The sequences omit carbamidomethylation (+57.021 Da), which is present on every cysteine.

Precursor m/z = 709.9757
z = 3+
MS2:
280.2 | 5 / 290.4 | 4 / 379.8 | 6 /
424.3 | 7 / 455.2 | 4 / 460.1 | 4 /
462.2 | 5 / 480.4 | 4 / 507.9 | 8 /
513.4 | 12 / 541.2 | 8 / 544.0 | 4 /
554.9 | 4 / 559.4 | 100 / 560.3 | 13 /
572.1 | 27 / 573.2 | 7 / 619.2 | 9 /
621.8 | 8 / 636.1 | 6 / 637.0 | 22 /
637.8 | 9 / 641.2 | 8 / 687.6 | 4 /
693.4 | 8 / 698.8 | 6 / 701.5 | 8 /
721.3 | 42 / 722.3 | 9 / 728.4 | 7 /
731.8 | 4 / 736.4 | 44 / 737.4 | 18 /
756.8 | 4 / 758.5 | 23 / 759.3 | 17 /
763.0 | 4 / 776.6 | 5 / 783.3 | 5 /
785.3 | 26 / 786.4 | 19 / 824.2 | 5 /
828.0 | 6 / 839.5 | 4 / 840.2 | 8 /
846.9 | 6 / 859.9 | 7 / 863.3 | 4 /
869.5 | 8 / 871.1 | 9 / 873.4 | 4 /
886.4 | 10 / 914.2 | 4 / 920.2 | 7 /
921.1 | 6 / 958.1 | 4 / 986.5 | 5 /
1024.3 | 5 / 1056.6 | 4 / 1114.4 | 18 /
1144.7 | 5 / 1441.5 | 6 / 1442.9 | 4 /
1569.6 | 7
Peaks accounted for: 462.2 = y4; 559.4 = y5 +P; 280.2 = y5²⁺; 687.6 = y6 +Q; 758.5 = y7 +A; 379.8 = y7²⁺; 886.4 = y8 +Q; 507.9 = y9²⁺ +Q; 572.1 = y10²⁺ +Q; 636.1 = y11²⁺ +Q; 728.4 = y13²⁺ +GQ; 914.2 = y16²⁺ +M[Oxidation]GS[Phospho]; 986.5 = b9; 1114.4 = b10 +Q; 621.8 = b11²⁺ +Q; 1441.5 = b13 +QA; 721.3 = b13²⁺; 1569.6 = b14 +Q; 920.2 = b17²⁺ +PAT; 541.2 = y5-H2O; 763.0 = y14-H3PO4²⁺; 1144.7 = b11-H3PO4; 637.0 = b12-H3PO4²⁺; 736.4 = b14-H3PO4²⁺; 871.1 = b17-H3PO4²⁺; 785.3 = b14²⁺ or b15-H3PO4²⁺; 869.5 = b16²⁺ or y8-NH3; 560.3 = y5 isotope
ID: LTSM[Oxidation]GS[Phospho]GQQQQQAQPATDR
ID confidence: 50%
Also possible: LTS[Phospho]M[Oxidation]GSGQQQQQAQPATDR 30%; LT[Phospho]SM[Oxidation]GSGQQQQQAQPATDR 15%
Localization is not certain.

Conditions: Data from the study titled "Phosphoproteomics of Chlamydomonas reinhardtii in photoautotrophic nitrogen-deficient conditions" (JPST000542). Sample details: organism: Chlamydomonas reinhardtii; material: cells; medium: photoautotrophic, nitrogen-deficient, air with 5% CO2. The protease here was trypsin. The peptides were measured on LTQ Orbitrap. Expect fragment mass errors of up to 0.5 m/z.